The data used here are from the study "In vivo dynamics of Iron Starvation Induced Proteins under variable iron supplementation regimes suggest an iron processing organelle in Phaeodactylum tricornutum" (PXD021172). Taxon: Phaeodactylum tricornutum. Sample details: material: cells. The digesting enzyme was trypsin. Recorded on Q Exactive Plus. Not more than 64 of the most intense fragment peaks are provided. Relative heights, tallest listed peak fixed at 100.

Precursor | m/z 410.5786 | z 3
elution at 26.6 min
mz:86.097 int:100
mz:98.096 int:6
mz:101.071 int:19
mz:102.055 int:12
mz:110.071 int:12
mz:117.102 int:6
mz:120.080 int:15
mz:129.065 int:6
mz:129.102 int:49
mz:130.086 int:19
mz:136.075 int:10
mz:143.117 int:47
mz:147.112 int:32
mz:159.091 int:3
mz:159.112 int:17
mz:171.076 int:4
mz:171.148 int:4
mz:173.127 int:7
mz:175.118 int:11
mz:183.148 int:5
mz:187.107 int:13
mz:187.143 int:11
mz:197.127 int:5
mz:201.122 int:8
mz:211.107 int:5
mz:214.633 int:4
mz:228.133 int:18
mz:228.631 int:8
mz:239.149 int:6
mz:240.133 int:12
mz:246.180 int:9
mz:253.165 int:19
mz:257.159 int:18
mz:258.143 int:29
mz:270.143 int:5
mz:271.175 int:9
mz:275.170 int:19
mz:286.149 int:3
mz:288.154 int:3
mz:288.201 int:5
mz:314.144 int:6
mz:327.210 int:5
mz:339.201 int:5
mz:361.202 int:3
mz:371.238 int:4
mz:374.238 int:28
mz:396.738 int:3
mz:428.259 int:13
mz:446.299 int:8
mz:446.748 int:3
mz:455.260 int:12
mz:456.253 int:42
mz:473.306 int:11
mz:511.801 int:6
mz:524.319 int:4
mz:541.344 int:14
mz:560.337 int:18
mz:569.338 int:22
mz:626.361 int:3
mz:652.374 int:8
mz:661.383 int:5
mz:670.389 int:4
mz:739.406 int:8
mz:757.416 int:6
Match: (cam)-IRELTSVVQK
Certainty: fair
Alternative assignments: IRE(cam)LTSVVQK (speculative)
Observed mass: 1228.714 Da
Ion assignments (top candidate):
86.097	immonium L/I
101.071	immonium Q
102.055	immonium E
129.102	y(1)-H2O
130.086	y(1)-NH3
143.117	a(1)
147.112	y(1)
159.112	int(SV-CO)
187.107	int(SV)
228.133	int(VQ)
228.631	b(3)^2
257.159	y(2)-H2O
258.143	y(2)-NH3
270.143	int(TSV-H2O)
275.170	y(2)
286.149	int(RE)
288.154	int(TSV)
327.210	b(2)
374.238	y(3)
428.259	a(3)
456.253	b(3)
473.306	y(4)
541.344	a(4)
560.337	y(5)
569.338	b(4)
652.374	b(5)-H2O
661.383	y(6)
670.389	b(5)
739.406	b(6)-H2O
757.416	b(6)